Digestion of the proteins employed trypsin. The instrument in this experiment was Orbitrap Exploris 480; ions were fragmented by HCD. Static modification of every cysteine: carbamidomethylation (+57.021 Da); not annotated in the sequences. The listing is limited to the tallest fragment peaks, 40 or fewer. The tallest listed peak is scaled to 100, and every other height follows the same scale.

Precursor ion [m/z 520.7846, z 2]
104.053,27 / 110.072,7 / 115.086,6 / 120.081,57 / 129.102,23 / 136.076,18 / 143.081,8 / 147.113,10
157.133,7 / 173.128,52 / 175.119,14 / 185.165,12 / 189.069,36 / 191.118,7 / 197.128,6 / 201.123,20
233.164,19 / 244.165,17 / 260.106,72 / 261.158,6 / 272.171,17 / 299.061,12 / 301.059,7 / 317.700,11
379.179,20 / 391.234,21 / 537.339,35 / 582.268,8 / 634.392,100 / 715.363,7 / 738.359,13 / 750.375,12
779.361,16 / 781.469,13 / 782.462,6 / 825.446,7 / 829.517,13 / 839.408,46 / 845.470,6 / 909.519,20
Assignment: MGAFPPPVPK
Probability correct: 99%
Formula: C50H77N11O11S
Precursor error: +2.1 ppm
Explained intensity: 53%
Bonds covered: 7 of 9
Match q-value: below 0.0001
Neutral mass: 1039.555 Da
Residues the ladder does not order: P6-V8
Annotation: {"147.113": "y1", "244.165": "y2", "537.339": "y5", "634.392": "y6", "317.700": "y6++", "391.234": "y7++", "909.519": "y9", "189.069": "b2", "260.106": "b3", "129.102": "y1-H2O", "197.128": "internal PV", "104.053": "imm M", "120.081": "imm F"}